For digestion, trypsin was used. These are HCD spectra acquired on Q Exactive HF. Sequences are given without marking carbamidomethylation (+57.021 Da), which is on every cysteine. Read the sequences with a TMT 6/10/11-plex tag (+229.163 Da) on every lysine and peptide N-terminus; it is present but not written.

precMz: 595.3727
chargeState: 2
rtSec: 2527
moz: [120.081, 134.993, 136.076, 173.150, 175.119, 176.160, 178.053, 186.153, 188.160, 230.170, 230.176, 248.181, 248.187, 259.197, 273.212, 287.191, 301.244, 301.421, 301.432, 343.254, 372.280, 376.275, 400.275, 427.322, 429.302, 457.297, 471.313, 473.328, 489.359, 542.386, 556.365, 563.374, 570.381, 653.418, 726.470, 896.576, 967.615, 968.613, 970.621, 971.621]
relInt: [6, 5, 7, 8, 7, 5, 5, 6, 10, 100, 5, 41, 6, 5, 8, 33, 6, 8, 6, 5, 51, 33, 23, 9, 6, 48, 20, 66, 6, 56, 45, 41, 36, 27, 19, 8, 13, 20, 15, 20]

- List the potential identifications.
  1. GIGIM(ox)PK (99%)

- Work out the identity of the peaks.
  y1 +K 376.275
y2 +P 473.328
b1 +G 287.191
b2 +I 400.275
b3 +G 457.297
b4 +I 570.381
y3-CH4SO 556.365
y5-CH4SO 726.470
b5-CH4SO 653.418
a1 259.197
a2 372.280
a3 429.302
a4 542.386
p-CH4SO++ 563.374
cleaved tag 230.170

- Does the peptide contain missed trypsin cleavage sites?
  No, none.